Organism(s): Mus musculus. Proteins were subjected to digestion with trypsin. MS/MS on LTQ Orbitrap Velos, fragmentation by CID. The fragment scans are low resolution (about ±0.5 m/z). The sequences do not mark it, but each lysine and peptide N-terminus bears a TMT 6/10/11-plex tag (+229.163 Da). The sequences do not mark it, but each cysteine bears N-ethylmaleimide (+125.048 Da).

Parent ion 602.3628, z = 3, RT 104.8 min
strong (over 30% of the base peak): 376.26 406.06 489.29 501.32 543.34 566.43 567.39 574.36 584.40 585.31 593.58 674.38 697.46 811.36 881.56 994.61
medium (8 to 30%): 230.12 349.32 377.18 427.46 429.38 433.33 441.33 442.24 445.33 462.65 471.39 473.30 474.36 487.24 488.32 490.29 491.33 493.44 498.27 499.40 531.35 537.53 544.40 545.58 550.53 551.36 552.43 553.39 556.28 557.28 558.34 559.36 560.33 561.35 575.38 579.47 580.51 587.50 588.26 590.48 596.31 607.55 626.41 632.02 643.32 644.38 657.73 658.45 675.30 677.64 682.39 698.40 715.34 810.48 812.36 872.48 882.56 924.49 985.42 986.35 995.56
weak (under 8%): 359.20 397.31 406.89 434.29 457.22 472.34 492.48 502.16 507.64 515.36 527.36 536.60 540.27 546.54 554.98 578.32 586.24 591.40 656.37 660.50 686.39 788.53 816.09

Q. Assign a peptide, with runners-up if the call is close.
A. PSLVALALHMTPGLR
Estimated confidence: 99%

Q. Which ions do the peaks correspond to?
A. 406.06: y7^2 or b6^2, 441.33: b7^2, 442.24: y4, 462.65: y8^2, 498.27: y9^2 or b8^2, 527.36: b3, 543.34: y5, 544.40: y5+i, 554.98: y10^2, 566.43: b9^2, 590.48: y11^2, 626.41: b4, 632.02: b10^2, 656.37: y6-H2O, 674.38: y6, 675.30: y6+i, 682.39: b11^2, 697.46: b5, 698.40: b5+i, 810.48: b6, 811.36: y7, 812.36: y7+i, 816.09: b14^2, 881.56: b7, 882.56: b7+i, 924.49: y8, 994.61: b8

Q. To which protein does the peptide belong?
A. Dihydroxyacetone phosphate acyltransferase (Gnpat, P98192), residues 491 to 505.

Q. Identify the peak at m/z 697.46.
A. The ion b5 gives the peak at m/z 697.46; it corresponds to the first 5 residues (PSLVA), charge 1+.